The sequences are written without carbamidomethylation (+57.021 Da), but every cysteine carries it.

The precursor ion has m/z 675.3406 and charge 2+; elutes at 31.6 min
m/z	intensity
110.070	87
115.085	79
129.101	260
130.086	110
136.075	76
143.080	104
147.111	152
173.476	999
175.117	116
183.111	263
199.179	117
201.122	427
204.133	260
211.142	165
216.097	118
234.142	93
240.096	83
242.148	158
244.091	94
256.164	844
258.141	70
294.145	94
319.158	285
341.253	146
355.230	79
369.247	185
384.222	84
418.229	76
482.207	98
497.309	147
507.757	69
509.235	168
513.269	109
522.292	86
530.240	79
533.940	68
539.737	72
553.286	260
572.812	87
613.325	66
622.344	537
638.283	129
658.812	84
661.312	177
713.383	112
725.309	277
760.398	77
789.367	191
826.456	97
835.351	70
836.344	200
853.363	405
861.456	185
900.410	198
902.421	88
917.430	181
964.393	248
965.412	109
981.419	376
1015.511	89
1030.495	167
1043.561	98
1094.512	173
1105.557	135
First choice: AALLQQSESQM(+15.99)K 0.99
Formula: C55H96N16O21S
Monoisotopic mass: 1348.6657 Da
Precursor mass error: +0.7 ppm
Explained intensity: 43%
Cleavages seen: 9 of 11
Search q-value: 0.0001
Measured neutral mass: 1348.667 Da
Peak identities: 115.085 is a2+, 129.101 is y1-H2O+, 130.086 is y1-NH3+, 143.080 is b2+, 147.111 is y1+, 256.164 is b3+, 294.145 is y2+, 341.253 is a4+, 355.230 is int LLQ, 369.247 is b4+, 482.207 is y8-H2O++, 497.309 is b5+, 509.235 is y4+, 638.283 is y5+, 661.312 is y6-CH4SO+, 725.309 is y6+, 789.367 is y7-CH4SO+, 835.351 is y7-H2O+, 836.344 is y7-NH3+, 853.363 is y7+, 917.430 is y8-CH4SO+, 964.393 is y8-NH3+, 981.419 is y8+, 1094.512 is y9+

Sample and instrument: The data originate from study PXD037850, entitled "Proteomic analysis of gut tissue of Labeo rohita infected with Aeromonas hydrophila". The origin of the sample is Labeo rohita. Conditions of this sample: material: intestine tissue; treatment: vehicle (PBS injection); time: 48 hours post infection. Enzyme used for proteolysis: trypsin. Instrument: Orbitrap Fusion, HCD.